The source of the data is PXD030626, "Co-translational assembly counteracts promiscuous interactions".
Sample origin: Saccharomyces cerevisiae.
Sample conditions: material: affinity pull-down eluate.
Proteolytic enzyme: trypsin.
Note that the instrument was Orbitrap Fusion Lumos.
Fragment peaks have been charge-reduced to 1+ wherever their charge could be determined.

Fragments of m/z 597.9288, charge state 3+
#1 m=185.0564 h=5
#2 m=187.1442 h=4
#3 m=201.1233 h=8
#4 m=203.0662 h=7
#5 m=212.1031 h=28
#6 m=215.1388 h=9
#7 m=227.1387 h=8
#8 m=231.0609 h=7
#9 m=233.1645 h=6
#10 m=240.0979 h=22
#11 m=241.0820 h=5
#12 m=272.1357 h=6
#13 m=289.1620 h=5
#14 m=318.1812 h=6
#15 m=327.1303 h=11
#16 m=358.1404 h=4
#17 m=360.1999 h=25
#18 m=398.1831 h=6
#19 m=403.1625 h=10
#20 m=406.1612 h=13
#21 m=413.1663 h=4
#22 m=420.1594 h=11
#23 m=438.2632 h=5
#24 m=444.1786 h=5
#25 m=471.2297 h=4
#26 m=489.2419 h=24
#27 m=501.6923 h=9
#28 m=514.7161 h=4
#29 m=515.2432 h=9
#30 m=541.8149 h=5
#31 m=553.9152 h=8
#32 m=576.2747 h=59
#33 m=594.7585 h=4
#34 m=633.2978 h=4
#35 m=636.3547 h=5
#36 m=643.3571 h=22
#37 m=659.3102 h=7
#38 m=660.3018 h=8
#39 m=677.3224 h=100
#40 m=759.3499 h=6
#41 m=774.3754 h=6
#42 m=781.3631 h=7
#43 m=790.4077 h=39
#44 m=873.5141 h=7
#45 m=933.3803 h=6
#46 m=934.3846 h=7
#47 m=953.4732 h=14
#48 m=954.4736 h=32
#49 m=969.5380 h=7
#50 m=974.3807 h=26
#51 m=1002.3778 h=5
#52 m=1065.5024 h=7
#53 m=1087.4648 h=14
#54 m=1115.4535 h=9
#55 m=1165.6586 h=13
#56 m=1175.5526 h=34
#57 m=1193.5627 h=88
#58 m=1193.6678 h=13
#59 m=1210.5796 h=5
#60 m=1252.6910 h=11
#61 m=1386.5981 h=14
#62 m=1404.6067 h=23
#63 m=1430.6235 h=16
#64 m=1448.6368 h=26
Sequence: DDISIQEYLTSEANR + a calcium ion in place of two protons (+37.947 Da) (site open)
How sure: 90%
Close rivals: nothing close
Organism: Saccharomyces cerevisiae | Precursor neutral mass: 1790.765 Da
Peak identities: internal LT-CO at 187.1442, internal IS at 201.1233, a(2) at 203.0662, internal LT at 215.1388, b(2) at 231.0609, y(2)-NH3 at 272.1357, y(2) at 289.1620, y(3) at 360.1999, b(4)-H2O at 413.1663, y(4)-H2O at 471.2297, y(4) at 489.2419, y(5) at 576.2747, y(6)-H2O at 659.3102, y(6)-NH3 at 660.3018, y(6) at 677.3224, y(13) 2+ at 781.3631, y(7) at 790.4077, y(8) at 953.4732, a(8) at 974.3807, b(8) at 1002.3778, a(9) at 1087.4648, b(9) at 1115.4535, y(12)-H2O at 1430.6235, y(12) at 1448.6368